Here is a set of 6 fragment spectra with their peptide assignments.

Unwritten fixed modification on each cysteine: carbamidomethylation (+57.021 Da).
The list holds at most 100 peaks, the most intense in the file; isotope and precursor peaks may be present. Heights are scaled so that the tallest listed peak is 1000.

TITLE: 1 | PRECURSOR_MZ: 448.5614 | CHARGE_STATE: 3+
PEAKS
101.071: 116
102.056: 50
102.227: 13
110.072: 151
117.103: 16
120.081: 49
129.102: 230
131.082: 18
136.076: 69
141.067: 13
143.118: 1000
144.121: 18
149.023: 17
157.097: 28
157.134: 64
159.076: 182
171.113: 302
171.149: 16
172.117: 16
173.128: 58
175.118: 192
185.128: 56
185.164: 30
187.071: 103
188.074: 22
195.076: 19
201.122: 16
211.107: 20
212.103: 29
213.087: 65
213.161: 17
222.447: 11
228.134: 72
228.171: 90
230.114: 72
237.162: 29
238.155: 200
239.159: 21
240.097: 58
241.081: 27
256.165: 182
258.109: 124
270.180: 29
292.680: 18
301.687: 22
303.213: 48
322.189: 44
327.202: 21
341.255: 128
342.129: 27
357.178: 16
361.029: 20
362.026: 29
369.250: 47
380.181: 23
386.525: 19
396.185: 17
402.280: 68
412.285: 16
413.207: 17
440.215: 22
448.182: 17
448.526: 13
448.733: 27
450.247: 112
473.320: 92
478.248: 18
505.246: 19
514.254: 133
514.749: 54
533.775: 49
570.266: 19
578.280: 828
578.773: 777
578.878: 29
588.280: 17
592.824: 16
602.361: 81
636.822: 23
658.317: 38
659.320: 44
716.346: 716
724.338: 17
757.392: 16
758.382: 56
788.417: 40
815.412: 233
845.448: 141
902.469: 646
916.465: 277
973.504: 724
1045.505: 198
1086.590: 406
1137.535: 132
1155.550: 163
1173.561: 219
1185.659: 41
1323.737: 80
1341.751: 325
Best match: AVQETVHEQFR - confident, 99%
Mods: none
Neutral mass: 1342.662 Da
Marked peaks: 101.071 Q immonium | 102.056 E immonium | 110.072 H immonium | 120.081 F immonium | 143.118 a2 | 144.121 a2+i | 171.113 b2 | 172.117 b2+i | 173.128 TV-CO internal | 175.118 y1 | 201.122 TV internal | 228.134 VQ internal | 230.114 QE-CO internal | 240.097 QE-H2O internal | 258.109 QE internal | 322.189 y2 | 357.178 VQE internal | 450.247 y3 | 514.254 y8-H2O²⁺ | 514.749 y8-NH3²⁺ | 578.280 y9-H2O²⁺ | 578.773 y9-NH3²⁺ | 636.822 y10²⁺ | 716.346 y5 | 815.412 y6 | 916.465 y7 | 1045.505 y8 | 1155.550 y9-H2O | 1173.561 y9

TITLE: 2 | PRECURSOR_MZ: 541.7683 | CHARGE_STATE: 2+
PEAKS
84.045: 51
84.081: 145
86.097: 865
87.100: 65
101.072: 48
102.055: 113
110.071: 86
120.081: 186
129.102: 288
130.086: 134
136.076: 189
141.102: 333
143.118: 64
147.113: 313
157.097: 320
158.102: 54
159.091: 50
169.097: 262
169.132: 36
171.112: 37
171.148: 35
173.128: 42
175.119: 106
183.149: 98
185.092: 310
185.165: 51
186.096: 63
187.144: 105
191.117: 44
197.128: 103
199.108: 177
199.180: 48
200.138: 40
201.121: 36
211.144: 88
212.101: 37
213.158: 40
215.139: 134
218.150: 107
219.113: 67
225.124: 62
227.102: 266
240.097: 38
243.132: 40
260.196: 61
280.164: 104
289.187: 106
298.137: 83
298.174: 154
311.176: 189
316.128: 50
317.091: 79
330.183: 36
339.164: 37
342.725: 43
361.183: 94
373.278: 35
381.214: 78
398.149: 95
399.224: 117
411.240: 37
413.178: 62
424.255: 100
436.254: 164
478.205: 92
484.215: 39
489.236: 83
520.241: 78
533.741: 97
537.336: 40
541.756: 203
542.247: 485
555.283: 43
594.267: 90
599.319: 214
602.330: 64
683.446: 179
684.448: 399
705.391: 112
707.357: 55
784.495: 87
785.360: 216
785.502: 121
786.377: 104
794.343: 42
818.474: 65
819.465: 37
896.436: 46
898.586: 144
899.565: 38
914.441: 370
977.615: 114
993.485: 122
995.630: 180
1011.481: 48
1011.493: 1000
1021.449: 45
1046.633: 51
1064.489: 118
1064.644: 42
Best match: APEWYFAAK - confident, 99%
Mods: none
Protein's organism: Arabidopsis thaliana
Neutral mass: 1081.522 Da
Marked peaks: 84.045 E-H2O immonium | 84.081 K-NH3 immonium | 102.055 E immonium | 120.081 F immonium | 129.102 y1-H2O | 130.086 y1-NH3 | 136.076 Y immonium | 141.102 a2 | 147.113 y1 | 159.091 W immonium | 169.097 b2 | 200.138 y2-H2O | 201.121 y2-NH3 | 218.150 y2 | 289.187 y3 | 298.137 b3 | 436.254 y4 | 484.215 b4 | 599.319 y5 | 794.343 b6 | 896.436 y7-H2O | 914.441 y7 | 993.485 y8-H2O | 1011.493 y8

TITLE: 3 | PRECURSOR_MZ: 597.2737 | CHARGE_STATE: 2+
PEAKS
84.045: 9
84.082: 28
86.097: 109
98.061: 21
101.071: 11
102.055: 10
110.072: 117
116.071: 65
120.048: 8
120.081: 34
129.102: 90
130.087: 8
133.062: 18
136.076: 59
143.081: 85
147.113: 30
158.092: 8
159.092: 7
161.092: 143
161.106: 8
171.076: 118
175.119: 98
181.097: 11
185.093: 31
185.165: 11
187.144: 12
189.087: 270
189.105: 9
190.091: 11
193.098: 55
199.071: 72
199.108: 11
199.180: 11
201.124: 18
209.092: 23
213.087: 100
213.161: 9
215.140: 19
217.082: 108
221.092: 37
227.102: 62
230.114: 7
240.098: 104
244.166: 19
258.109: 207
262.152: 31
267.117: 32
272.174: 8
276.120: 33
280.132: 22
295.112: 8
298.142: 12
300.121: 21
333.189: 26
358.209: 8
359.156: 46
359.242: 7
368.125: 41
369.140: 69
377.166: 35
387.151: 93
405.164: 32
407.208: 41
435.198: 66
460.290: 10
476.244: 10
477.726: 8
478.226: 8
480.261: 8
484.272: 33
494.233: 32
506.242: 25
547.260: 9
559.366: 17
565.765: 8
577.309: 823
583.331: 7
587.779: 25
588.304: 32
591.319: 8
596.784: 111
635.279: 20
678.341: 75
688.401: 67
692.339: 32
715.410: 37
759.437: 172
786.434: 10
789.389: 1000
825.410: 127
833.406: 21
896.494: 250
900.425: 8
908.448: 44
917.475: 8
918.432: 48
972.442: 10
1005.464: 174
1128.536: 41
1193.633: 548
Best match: STSEPDPFASR - confident, 99%
Mods: none
Neutral mass: 1192.533 Da
Marked peaks: 84.045 E-H2O immonium | 102.055 E immonium | 120.081 F immonium | 158.092 y1-NH3 | 161.092 a2 | 171.076 b2-H2O | 175.119 y1 | 185.093 PD-CO internal | 189.087 b2 | 190.091 b2+i | 199.071 SE-H2O internal | 199.108 EP-CO internal | 209.092 EP-H2O internal | 213.087 PD internal | 217.082 SE internal | 227.102 EP internal | 258.109 b3-H2O | 262.152 y2 | 276.120 b3 | 333.189 y3 | 377.166 a4 | 387.151 b4-H2O | 405.164 b4 | 480.261 y4 | 494.233 y9-H2O²⁺ | 577.309 y5 | 692.339 y6 | 789.389 y7 | 900.425 y8-H2O | 918.432 y8 | 1005.464 y9

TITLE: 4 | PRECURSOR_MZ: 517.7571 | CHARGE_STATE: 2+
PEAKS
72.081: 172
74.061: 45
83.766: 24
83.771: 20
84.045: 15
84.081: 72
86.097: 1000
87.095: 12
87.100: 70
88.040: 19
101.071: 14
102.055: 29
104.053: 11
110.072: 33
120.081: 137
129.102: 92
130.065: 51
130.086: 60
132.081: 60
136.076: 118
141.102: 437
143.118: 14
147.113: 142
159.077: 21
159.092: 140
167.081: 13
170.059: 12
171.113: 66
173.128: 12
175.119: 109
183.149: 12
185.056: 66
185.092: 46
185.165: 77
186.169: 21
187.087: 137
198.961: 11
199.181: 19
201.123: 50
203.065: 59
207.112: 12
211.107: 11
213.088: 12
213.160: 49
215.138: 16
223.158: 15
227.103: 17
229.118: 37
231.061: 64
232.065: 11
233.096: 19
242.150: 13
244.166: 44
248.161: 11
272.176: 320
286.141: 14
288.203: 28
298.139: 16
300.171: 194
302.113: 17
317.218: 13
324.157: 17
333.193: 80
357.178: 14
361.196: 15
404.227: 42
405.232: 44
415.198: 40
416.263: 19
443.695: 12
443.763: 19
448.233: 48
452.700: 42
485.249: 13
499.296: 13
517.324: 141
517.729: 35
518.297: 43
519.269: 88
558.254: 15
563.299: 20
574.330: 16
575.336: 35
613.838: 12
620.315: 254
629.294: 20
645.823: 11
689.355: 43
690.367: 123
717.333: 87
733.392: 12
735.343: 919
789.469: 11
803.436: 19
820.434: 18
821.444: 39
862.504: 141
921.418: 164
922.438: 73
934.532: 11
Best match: LWDTASWR - confident, 99%
Mods: none
Protein's organism: Arabidopsis thaliana
Neutral mass: 1033.500 Da
Marked peaks: 74.061 T immonium | 86.097 L/I immonium | 87.100 L/I immonium+i | 88.040 D immonium | 159.077 AS internal | 159.092 W immonium | 175.119 y1 | 272.176 a2 | 300.171 b2 | 302.113 WD internal | 361.196 y2 | 415.198 b3 | 448.233 y3 | 452.700 y7-NH3²⁺ | 620.315 y5 | 717.333 y6-H2O | 735.343 y6 | 921.418 y7

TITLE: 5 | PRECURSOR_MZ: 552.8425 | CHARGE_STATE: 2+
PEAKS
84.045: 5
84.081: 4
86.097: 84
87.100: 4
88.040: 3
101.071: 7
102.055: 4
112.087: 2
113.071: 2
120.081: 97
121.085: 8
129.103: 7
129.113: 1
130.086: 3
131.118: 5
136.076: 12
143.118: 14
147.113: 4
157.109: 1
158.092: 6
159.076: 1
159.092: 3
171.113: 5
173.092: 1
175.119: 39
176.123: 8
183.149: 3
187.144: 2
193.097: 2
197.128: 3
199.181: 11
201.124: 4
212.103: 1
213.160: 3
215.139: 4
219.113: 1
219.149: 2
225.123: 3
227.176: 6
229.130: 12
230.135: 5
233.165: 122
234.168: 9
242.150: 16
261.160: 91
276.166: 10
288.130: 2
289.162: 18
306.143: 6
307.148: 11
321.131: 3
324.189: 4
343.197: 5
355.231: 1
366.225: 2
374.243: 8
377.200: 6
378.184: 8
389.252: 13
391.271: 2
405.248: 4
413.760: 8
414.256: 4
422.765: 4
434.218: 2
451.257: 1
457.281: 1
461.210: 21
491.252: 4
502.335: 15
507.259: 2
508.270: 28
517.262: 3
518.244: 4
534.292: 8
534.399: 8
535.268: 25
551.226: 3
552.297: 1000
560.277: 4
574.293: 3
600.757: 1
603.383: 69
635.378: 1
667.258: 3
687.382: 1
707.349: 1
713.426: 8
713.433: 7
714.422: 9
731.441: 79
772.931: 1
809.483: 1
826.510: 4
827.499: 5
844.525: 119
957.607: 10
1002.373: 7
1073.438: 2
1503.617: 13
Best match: FLLQTLLTR - confident, 99%
Mods: none
Neutral mass: 1103.670 Da
Marked peaks: 84.045 Q-NH3 immonium | 86.097 L/I immonium | 87.100 L/I immonium+i | 101.071 Q immonium | 112.087 R-NH3 immonium | 120.081 F immonium | 121.085 F immonium+i | 129.113 R immonium | 157.109 y1-H2O | 158.092 y1-NH3 | 175.119 y1 | 176.123 y1+i | 187.144 TL-CO internal | 197.128 TL-H2O internal | 199.181 LL-CO internal | 215.139 TL internal | 227.176 LL internal | 233.165 a2 | 234.168 a2+i | 242.150 LQ internal | 261.160 b2 | 276.166 y2 | 343.197 LQT internal | 355.231 LLQ internal | 366.225 y6²⁺ | 374.243 b3 | 389.252 y3 | 413.760 y7-H2O²⁺ | 414.256 y7-NH3²⁺ | 422.765 y7²⁺ | 502.335 y4 | 603.383 y5 | 713.433 y6-H2O | 714.422 y6-NH3 | 731.441 y6 | 826.510 y7-H2O | 827.499 y7-NH3 | 844.525 y7 | 957.607 y8

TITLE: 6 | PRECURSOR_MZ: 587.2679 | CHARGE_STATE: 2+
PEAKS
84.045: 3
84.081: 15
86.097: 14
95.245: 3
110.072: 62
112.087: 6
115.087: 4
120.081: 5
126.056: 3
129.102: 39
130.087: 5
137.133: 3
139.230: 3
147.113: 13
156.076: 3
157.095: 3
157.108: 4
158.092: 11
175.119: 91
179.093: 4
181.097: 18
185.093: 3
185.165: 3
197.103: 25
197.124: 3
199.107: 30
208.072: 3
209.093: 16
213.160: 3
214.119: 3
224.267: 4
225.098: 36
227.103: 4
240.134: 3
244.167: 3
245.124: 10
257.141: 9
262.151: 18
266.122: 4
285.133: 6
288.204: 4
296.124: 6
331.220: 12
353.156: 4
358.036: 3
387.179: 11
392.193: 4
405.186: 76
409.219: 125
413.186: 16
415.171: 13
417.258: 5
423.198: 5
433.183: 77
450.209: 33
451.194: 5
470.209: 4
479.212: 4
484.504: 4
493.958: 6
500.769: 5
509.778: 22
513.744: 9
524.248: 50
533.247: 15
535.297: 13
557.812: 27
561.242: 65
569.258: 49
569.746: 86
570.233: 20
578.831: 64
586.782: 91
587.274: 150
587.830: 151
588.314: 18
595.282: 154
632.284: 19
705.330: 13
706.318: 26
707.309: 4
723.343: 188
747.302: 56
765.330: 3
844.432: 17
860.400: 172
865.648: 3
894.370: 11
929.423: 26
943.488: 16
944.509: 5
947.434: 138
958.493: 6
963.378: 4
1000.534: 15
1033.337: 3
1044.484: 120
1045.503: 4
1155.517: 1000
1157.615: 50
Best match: EPSHQADFSR - confident, 99%
Mods: none
Neutral mass: 1172.521 Da
Marked peaks: 84.045 E-H2O immonium | 110.072 H immonium | 112.087 R-NH3 immonium | 120.081 F immonium | 157.108 y1-H2O | 158.092 y1-NH3 | 175.119 y1 | 185.093 PS internal | 197.103 SH-CO internal | 199.107 a2 | 209.093 b2-H2O | 225.098 SH internal | 227.103 b2 | 245.124 y2-NH3 | 262.151 y2 | 266.122 HQ internal | 296.124 b3-H2O | 353.156 SHQ internal | 392.193 y3-NH3 | 409.219 y3 | 423.198 a4 | 433.183 b4-H2O | 450.209 PSHQ internal | 451.194 b4 | 513.744 y9-H2O²⁺ | 524.248 y4 | 561.242 b5-H2O | 595.282 y5 | 632.284 b6-H2O | 705.330 y6-H2O | 706.318 y6-NH3 | 723.343 y6 | 747.302 b7-H2O | 860.400 y7 | 894.370 b8-H2O | 929.423 y8-H2O | 947.434 y8 | 1044.484 y9

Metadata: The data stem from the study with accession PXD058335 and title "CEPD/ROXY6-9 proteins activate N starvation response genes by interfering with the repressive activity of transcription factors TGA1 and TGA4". The sample material stems from Arabidopsis thaliana. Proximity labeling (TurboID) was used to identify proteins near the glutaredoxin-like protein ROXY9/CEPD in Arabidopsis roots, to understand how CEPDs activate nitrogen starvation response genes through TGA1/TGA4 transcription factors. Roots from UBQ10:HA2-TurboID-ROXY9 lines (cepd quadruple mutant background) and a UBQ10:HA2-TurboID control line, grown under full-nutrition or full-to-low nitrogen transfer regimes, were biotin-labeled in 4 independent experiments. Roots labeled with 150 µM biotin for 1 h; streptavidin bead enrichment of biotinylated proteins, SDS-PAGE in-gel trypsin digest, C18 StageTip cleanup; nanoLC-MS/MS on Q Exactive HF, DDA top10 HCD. Peptides were generated by digestion with trypsin. Spectrometer: Q Exactive HF. The peak lists were processed by MaxQuant, which moves fragments of known charge to their 1+ m/z.